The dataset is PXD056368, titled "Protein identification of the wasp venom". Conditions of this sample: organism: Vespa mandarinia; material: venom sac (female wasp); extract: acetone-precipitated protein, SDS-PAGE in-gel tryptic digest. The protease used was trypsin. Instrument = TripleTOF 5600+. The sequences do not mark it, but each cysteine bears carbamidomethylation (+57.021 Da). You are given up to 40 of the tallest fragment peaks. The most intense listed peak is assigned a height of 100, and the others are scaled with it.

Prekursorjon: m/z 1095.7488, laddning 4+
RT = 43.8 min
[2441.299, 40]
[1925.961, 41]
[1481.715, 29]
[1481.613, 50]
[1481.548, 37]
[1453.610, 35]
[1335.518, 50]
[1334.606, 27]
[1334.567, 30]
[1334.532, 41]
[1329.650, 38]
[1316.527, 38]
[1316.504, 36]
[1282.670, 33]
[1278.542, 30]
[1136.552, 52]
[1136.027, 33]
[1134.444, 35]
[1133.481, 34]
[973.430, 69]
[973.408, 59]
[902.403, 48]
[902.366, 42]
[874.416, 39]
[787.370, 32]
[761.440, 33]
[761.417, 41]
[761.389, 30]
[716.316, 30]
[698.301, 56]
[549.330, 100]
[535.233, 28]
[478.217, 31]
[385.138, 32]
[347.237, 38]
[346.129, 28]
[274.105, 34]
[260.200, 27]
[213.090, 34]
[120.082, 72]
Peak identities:
- 120.08: immonium F
- 260.20: y2
- 274.11: int TDG
- 478.22: b4
- 535.23: b5
- 698.30: b6
- 902.40: b8
- 973.43: b9
- 1133.48: b10
- 1316.53: b13-H2O
- 1334.53: b13
- 1453.61: a14
- 1481.61: b14
Suggested sequence: WGPHGYGFACGSGFLQTDGLTEEEISASRPFYNPDTTAIK picked at isotope +3 [30%]; or WGPHGYGFACGSGFLQTDGLTEEEISASRPFYN(deam)PDTTAIK picked at isotope +2 [20%]; or WGPHGYGFACGSGFLQ(deam)TDGLTEEEISASRPFYNPDTTAIK picked at isotope +2 [5%]
The extra dalton could be deamidation or an isotope peak.
Neutral mass: 4378.966 Da (M+3 peak)